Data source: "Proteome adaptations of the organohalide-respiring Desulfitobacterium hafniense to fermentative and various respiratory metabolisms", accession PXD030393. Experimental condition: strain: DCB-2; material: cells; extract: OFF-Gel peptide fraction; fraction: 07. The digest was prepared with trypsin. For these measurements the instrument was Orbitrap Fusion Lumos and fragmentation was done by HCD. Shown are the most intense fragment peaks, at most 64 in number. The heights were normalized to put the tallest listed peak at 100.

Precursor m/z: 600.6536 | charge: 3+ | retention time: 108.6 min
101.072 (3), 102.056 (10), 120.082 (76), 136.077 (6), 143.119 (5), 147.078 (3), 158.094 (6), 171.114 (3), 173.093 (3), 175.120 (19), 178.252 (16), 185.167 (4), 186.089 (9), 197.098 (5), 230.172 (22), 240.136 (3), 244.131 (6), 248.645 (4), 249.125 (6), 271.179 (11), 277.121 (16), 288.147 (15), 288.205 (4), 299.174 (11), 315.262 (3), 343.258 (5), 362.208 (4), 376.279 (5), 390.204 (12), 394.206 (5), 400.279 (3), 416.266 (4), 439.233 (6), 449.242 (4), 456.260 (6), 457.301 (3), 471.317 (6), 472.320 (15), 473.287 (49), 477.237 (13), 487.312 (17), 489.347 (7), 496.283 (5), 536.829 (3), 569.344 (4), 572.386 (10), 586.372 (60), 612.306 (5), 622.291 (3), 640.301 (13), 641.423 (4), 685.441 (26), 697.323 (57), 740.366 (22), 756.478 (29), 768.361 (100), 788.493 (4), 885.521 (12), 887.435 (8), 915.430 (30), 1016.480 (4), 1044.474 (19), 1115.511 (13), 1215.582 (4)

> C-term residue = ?
Arginine, R.

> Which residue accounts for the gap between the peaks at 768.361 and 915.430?
The spacing of 147.069 matches phenylalanine (F), whose residue mass is 147.068.

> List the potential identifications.
[TMT6plex]-C[Carbamidomethyl]SYGAFEAVIGQLR
Assignment confidence: confident

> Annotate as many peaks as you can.
768.361 = b5; 120.082 = F immonium; 586.372 = y5; 697.323 = b4; 473.287 = y4; 915.430 = b6; 756.478 = y7; 685.441 = y6; 230.172 = tag ion; 740.366 = a5; 1044.474 = b7; 175.120 = y1; 277.121 = internal-FE; 1115.511 = b8; 477.237 = b2; 640.301 = b3; 885.521 = y8; 390.204 = b1; 299.174 = internal-IGQ; 271.179 = y2-NH3; 102.056 = E immonium; 186.089 = internal-GQ; 887.435 = a6; 249.125 = internal-FE-CO; 136.077 = Y immonium; 456.260 = y4-NH3; 158.094 = y1-NH3; 143.119 = internal-AV-CO; 612.306 = a3; 569.344 = y5-NH3; 449.242 = a2; 362.208 = a1; 288.205 = y2; 1016.480 = a7; 416.266 = y3; 171.114 = internal-AV; 101.072 = Q immonium; 622.291 = b3-H2O

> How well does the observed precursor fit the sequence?
Computed m/z 600.6486, giving +8.4 ppm error.